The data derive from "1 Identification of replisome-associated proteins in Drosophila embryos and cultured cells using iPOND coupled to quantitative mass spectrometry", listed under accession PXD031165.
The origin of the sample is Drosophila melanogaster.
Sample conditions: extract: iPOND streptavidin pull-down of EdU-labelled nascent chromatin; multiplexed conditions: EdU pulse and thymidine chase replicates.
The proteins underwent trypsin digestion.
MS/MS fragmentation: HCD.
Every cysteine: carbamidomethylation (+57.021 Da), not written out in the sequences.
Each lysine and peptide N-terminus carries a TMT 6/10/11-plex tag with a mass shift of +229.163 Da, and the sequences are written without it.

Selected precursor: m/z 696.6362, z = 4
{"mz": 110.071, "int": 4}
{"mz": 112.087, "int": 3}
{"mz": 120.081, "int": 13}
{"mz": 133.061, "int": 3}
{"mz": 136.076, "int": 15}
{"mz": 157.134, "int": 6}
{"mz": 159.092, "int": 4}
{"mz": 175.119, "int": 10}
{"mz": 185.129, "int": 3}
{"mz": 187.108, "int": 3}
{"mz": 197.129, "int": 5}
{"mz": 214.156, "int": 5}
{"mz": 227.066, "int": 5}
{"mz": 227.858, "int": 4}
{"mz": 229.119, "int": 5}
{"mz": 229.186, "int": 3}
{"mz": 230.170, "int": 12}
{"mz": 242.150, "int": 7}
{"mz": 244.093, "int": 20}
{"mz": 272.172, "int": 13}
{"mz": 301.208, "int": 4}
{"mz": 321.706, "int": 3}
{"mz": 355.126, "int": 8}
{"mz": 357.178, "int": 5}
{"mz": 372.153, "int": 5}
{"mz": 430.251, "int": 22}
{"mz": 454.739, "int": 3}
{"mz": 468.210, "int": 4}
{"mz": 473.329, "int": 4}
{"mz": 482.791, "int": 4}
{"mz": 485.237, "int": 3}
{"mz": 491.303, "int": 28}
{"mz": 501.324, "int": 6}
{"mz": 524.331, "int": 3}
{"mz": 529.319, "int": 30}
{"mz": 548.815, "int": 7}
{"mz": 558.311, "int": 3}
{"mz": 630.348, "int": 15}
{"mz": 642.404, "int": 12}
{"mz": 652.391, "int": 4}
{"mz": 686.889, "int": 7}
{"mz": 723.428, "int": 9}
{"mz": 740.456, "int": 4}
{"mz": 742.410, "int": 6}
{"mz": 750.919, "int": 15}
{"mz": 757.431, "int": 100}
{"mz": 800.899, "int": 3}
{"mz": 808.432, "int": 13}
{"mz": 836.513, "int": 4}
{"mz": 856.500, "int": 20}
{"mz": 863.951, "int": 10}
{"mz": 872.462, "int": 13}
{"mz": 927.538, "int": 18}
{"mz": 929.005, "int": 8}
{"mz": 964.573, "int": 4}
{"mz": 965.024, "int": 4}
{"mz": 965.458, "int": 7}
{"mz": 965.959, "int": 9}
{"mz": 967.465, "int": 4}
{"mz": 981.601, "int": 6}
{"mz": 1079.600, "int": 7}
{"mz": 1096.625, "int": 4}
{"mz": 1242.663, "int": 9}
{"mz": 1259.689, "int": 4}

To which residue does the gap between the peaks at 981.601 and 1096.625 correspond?
The spacing of 115.024 matches aspartate (D), whose residue mass is 115.027.

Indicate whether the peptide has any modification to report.
No modifications to list.

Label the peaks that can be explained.
m/z 175.12: y1
m/z 272.17: y2
m/z 740.46: y6
m/z 981.60: y8
m/z 491.30: y8(2+)
m/z 1096.63: y9
m/z 548.82: y9(2+)
m/z 1259.69: y10
m/z 630.35: y10(2+)
m/z 686.89: y11(2+)
m/z 750.92: y12(2+)
m/z 808.43: y13(2+)
m/z 872.46: y14(2+)
m/z 929.01: y15(2+)
m/z 301.21: b1
m/z 430.25: b2
m/z 529.32: b3
m/z 642.40: b4
m/z 757.43: b5
m/z 856.50: b6
m/z 927.54: b7
m/z 524.33: y4-17
m/z 652.39: y5-17
m/z 723.43: y6-17
m/z 836.51: y7-17
m/z 964.57: y8-17
m/z 482.79: y8-17(2+)
m/z 1079.60: y9-17
m/z 1242.66: y10-17
m/z 742.41: y12-17(2+)
m/z 863.95: y14-17(2+)
m/z 501.32: a3
m/z 157.13: AL-28 internal
m/z 185.13: AL internal
m/z 214.16: LQ-28 internal
m/z 229.12: EV internal
m/z 242.15: LQ internal
m/z 244.09: QD internal
m/z 357.18: LQD internal
m/z 372.15: QDQ internal
m/z 485.24: LQDQ internal
m/z 112.09: imm R-17
m/z 136.08: imm Y
m/z 230.17: whole tag

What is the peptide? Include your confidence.
AEVLDVALQDQIYDQLAQLRPR
Reliability: very high
Alternative assignments: none